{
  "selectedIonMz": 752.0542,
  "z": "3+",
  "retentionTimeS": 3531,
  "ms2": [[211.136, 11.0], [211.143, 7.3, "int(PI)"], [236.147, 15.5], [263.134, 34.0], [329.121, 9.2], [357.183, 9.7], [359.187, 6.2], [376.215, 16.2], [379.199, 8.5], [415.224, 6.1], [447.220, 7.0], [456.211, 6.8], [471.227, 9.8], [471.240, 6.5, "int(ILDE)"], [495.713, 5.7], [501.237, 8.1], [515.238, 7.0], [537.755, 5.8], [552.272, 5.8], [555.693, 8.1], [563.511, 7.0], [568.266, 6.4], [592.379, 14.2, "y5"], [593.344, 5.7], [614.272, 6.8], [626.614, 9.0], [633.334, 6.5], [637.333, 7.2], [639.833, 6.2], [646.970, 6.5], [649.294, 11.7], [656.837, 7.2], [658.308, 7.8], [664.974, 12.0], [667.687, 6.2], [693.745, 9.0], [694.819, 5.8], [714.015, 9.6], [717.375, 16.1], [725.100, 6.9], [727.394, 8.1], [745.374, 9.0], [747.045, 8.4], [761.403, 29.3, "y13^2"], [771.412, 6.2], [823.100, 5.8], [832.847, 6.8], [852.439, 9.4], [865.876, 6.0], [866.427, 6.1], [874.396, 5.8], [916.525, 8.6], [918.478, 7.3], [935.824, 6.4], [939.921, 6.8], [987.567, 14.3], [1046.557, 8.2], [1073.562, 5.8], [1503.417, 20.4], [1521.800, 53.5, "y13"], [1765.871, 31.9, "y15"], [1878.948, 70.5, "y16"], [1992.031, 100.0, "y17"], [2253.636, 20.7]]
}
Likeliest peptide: YVILDEPIQNEQYGIGFKK [90%]
Molecular formula: C105H160N24O31
Calculated mass: 2253.1681 Da
Error: -12.1 ppm
Backbone bonds with an ion: 5 of 18
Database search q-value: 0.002
Stretches of unproven order: Y1-V2, D5-E6, P7-G14, I15-K19

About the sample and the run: The proteins underwent trypsin digestion.